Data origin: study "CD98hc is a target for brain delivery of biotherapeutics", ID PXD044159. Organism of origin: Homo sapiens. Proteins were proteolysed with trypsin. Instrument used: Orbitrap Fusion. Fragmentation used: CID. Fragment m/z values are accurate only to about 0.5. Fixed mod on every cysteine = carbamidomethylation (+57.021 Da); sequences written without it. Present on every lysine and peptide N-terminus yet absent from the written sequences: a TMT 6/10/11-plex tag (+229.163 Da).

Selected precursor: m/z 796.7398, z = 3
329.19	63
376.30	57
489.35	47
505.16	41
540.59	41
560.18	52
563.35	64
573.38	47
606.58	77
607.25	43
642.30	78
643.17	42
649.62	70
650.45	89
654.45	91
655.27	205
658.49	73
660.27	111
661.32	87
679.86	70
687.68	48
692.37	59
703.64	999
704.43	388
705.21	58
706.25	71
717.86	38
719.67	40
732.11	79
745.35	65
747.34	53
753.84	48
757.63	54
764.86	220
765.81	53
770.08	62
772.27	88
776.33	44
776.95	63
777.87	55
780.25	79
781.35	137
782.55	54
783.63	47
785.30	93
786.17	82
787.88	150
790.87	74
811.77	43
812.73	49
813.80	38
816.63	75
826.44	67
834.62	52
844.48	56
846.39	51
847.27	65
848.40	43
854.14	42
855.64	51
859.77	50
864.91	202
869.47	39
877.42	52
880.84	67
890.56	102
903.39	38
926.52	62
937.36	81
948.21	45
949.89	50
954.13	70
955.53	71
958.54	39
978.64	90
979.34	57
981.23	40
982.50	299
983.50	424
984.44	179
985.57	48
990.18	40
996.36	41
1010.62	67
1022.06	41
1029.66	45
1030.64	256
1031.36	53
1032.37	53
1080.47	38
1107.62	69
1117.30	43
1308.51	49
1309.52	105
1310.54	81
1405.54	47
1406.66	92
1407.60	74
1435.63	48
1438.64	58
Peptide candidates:
  VPFSPGPAPPPHMGELDQ(deam)ER - 85%
Molecular formula: C104[13C]4H163N26[15N]O32S
Mass error: +8.1 ppm
Bonds covered: 10 of 19
Protein: GRB10-interacting GYF protein 2 (GIGYF2, Q6Y7W6)
Location: 590-609
Protein's organism: Homo sapiens
Peak assignments: 703.64 y12^2 | 982.50 b8 | 1030.64 y19^2 | 655.27 y11^2 or y18^3 | 864.91 y16^2 or b15^2 | 787.88 y14^2 | 660.27 b4 | 1309.52 y11 | 1406.66 y12 | 978.64 b17^2 | 772.27 y6-18 | 661.32 y5 | 1310.54 y11+i | 1407.60 y12+i | 1107.62 b19^2 | 847.27 y7 | 329.19 b1 | 573.38 b3 | 848.40 y7+i